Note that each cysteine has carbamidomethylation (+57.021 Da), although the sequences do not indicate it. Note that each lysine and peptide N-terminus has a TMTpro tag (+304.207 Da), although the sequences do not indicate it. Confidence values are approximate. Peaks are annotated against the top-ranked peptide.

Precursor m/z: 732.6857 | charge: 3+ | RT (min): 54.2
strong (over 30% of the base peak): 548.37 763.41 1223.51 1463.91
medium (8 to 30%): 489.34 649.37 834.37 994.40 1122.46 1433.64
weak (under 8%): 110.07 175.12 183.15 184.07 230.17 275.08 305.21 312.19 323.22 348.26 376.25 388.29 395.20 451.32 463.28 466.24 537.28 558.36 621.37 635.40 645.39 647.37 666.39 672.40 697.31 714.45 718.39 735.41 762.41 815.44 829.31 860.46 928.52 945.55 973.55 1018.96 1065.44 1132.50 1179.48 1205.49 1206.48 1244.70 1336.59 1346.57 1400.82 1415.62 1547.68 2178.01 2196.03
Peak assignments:
imm H: 110.07
y1: 175.12
internal CN: 275.08
cleaved tag: 305.21
internal PIT: 312.19
a1: 348.26
b1: 376.25
y3: 395.20
y4: 466.24
b2: 489.34
y5: 537.28
a3: 621.37
b3: 649.37
y6: 697.31
a4: 735.41
b4: 763.41
y7: 834.37
b5: 860.46
a6: 945.55
b6: 973.55
y8: 994.40
y9: 1065.44
y10: 1122.46
y11-18: 1205.49
y11-17: 1206.48
y11: 1223.51
y12: 1336.59
y13: 1433.64
y14: 1547.68
Rank 1: ALCNPITGACHCAAGYR
Probability correct: 0.99
Modifications: only the fixed ones | Monoisotopic mass: 2195.0359 Da | Error: -0.3 ppm | Bond coverage: 15 of 16 | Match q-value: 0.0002 | Source protein: Multiple epidermal growth factor-like domains protein 10 (Megf10, F1MAP4) | Residues: 158-174 | Species: Rattus norvegicus

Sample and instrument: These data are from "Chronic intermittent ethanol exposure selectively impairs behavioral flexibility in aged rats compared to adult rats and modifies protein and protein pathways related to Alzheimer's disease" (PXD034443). Sample from Rattus norvegicus. Recorded for this sample: material: hippocampus; time: young adult (8 weeks old at start); tmt mix: ethanol gavage and water gavage rats; fraction: 9. Proteins were cut into peptides with trypsin. The experiment used Q Exactive HF as its mass spectrometer.